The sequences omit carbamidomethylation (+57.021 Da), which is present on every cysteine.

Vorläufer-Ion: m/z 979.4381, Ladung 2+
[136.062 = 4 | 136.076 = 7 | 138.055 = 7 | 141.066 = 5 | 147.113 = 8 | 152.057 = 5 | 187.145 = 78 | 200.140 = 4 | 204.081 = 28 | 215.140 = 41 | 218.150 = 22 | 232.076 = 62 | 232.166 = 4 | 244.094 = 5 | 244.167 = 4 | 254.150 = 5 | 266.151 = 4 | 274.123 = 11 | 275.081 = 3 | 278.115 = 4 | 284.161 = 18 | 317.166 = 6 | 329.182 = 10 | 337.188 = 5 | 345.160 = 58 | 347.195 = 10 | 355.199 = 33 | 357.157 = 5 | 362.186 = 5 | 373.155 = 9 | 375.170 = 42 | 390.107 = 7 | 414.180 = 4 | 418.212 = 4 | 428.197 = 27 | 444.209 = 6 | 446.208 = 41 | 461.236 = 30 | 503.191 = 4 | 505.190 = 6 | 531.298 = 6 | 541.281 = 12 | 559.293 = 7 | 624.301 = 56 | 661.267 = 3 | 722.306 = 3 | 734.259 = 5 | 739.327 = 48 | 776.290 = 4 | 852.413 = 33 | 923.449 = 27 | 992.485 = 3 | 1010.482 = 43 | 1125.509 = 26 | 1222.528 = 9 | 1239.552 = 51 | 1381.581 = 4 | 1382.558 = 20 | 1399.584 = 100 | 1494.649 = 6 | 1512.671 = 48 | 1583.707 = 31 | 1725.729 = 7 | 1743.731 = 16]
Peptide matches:
1) TICALCNDSALDYNEAK 99%
Chemical formula: C80H128N22O31S2
Theoretical neutral mass: 1956.8557 Da
Precursor error: +3.0 ppm
Intensity explained: 89%
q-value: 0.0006
Measured neutral mass: 1956.862 Da
Peptide ends: one end was not made by the enzyme
Residues the ladder does not order: T1-I2
Ion assignments:
147.113 → y1
218.150 → y2
347.195 → y3
461.236 → y4
624.301 → y5
739.327 → y6
852.413 → y7
923.449 → y8
1010.482 → y9
1125.509 → y10
1239.552 → y11
1399.584 → y12
1512.671 → y13
1583.707 → y14
1743.731 → y15
215.140 → b2
375.170 → b3
446.208 → b4
559.293 → b5
200.140 → y2-H2O
329.182 → y3-H2O
444.209 → y4-NH3
722.306 → y6-NH3
1222.528 → y11-NH3
1381.581 → y12-H2O
1382.558 → y12-NH3
1494.649 → y13-H2O
1725.729 → y15-H2O
357.157 → b3-H2O
428.197 → b4-H2O
541.281 → b5-H2O
187.145 → a2
418.212 → a4
531.298 → a5
204.081 → int. CA-CO
232.076 → int. CA
244.094 → int. NE
274.123 → int. IC
275.081 → int. CN
278.115 → int. YN
345.160 → int. ICA
390.107 → int. CND
503.191 → int. LCND
505.190 → int. CALC
136.076 → Imm-Y

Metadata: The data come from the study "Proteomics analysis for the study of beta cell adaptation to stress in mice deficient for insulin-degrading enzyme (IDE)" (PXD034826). Taxon: Mus musculus. Conditions of this sample: strain: NOD; material: pancreatic islets. Cleaved with trypsin. The instrument used was timsTOF. Fragment m/z values are singly charged equivalents where a charge could be assigned, and as recorded otherwise.